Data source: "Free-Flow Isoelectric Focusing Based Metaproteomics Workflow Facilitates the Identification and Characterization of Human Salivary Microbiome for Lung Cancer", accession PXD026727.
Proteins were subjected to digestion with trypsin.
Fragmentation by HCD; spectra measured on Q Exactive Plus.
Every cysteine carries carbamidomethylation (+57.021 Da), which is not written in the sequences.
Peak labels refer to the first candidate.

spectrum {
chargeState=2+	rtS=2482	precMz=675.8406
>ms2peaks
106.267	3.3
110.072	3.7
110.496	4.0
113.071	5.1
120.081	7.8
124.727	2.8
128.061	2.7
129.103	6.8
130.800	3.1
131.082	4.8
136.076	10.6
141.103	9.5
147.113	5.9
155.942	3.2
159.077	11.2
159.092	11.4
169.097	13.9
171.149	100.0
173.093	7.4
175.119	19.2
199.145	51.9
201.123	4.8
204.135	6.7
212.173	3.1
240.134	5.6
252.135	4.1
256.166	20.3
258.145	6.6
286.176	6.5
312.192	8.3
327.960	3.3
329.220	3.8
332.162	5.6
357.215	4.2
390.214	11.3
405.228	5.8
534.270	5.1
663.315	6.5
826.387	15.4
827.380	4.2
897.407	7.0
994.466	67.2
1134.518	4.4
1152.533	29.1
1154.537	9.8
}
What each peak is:
mz,ion
175.119,y1
405.228,y3
534.270,y4
663.315,y5
826.387,y6
897.407,y7
994.466,y8
1152.533,y10
199.145,b2
256.166,b3
357.215,b4
1134.518,y10-H2O
171.149,a2
329.220,a4
131.082,internal-GT-CO
141.103,internal-PA-CO
159.077,internal-GT
169.097,internal-PA
240.134,internal-VGT-H2O
258.145,internal-VGT
332.162,internal-PAY
136.076,Y immonium
827.380,y6 isotope
Best hit: VVGTPAYEEMVR
Assignment confidence: 99%
Modified residues: none | Calculated monoisotopic mass: 1349.6649 Da | Precursor error: +1.3 ppm | Matched intensity: 77% | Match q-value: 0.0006 | Measured neutral mass: 1349.667 Da | Residues the ladder does not order: M10-V11